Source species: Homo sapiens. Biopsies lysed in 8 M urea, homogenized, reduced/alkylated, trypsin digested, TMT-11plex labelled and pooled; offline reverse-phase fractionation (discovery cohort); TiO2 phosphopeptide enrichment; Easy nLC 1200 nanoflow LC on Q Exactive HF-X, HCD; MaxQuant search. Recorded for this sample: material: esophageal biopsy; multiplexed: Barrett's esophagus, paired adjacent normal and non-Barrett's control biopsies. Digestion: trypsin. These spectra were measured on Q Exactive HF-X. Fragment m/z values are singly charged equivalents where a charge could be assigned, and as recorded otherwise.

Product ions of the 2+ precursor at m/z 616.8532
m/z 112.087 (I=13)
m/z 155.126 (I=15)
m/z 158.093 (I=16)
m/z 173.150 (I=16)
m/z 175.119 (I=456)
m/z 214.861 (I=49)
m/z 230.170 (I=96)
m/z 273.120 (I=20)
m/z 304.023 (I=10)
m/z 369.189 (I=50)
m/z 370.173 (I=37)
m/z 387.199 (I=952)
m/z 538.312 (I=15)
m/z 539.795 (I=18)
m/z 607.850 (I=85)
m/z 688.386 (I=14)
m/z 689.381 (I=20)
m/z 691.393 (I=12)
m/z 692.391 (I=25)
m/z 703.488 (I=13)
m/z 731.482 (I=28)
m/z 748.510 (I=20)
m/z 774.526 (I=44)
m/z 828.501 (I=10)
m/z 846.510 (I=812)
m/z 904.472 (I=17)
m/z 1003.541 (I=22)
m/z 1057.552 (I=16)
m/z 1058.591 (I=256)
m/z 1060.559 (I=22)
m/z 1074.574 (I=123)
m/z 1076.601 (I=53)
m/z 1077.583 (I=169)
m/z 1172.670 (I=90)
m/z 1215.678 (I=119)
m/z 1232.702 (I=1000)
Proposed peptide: (tmt)-SGK(tmt)DPDR, probability 70%
Observed mass: 1231.692 Da
Fragment matches:
- immonium R-NH3, 112.087
- y1-NH3, 158.093
- y1, 175.119
- tag ion, 230.170
- y2-NH3, 273.120
- y3-H2O, 369.189
- y3-NH3, 370.173
- y3, 387.199
- precursor-H2O++, 607.850
- a3, 703.488
- b3, 731.482
- b4-H2O, 828.501
- b4, 846.510
- b6, 1058.591
- precursor, 1232.702